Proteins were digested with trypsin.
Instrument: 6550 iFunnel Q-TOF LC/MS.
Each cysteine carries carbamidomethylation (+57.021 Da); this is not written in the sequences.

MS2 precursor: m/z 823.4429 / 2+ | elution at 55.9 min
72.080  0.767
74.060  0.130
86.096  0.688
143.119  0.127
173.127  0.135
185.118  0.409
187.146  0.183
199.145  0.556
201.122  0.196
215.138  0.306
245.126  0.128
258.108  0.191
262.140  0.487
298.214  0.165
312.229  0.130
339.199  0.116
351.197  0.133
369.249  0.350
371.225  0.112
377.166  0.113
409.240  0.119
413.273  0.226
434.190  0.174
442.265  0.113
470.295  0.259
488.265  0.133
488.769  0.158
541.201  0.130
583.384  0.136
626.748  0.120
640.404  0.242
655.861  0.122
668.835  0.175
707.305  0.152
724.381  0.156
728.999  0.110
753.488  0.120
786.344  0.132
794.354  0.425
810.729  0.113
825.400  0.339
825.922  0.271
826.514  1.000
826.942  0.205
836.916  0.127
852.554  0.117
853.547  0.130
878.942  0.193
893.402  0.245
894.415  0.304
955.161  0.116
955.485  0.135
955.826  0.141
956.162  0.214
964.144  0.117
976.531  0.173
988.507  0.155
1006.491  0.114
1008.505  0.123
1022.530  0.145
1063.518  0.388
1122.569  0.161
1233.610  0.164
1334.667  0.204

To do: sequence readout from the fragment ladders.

Given a precursor m/z of 823.4429 and a charge of 2+, the neutral mass equals 1644.871 Da.

y ions in order from the C-terminus, measured from water plus a proton (19.018):
y2 262.140: +243.122 = perhaps D + K, or R + S (order unknown)
y3 377.166: +115.026 = possibly D
y4 434.190: +57.024 = G
y6 707.305: +273.115 = perhaps C(+57.02) + L/I, or S + W (order unknown)
y? 893.402: +186.097 = perhaps W, or S + V (order unknown)
y? 1006.491: +113.089 = L/I
y? 1063.518: +57.027 = G
y? 1233.610: +170.092 = perhaps A + V, or G + L/I (order unknown)
y? 1334.667: +101.057 = T
From the final y ion to the full peptide (MH+): 311.21 = an unassigned stretch

b series read N-terminus first; origin at a proton (1.007):
b2 199.145: +198.138 = possibly V + V
b3 312.229: +113.084 = L/I
b4 413.273: +101.044 = T
b5 470.295: +57.022 = G
b6 583.384: +113.089 = L/I
b7 640.404: +57.020 = G
b8 753.488: +113.084 = L/I
b9 852.554: +99.066 = V

Joining the ladders at b 852.554 and y 707.305: 87.03 = S

From these steps alone: <198.138>LTGLGLVS<273.115>G<115.026><243.122>. L stands for leucine or isoleucine, which have the same mass.

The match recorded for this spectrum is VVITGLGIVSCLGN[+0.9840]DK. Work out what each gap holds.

Gap 198.138 -> VV (198.137)
Gap 273.115 -> C[+57.0215]L (273.115)
Gap 115.026 -> N[+0.9840] (115.027)
Gap 243.122 -> DK (243.122)
Total: 1644.876 Da calculated, 1644.871 Da from the precursor.

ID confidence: very high
Explained peaks:
72.080 → imm. V
74.060 → imm. T
86.096 → imm. L/I
199.145 → b2
262.140 → y2
312.229 → b3
377.166 → y3
413.273 → b4
434.190 → y4
470.295 → b5
583.384 → b6
640.404 → b7
707.305 → y6
724.381 → y14²⁺
753.488 → b8
852.554 → b9
893.402 → y8
1006.491 → y9
1063.518 → y10
1233.610 → y12
1334.667 → y13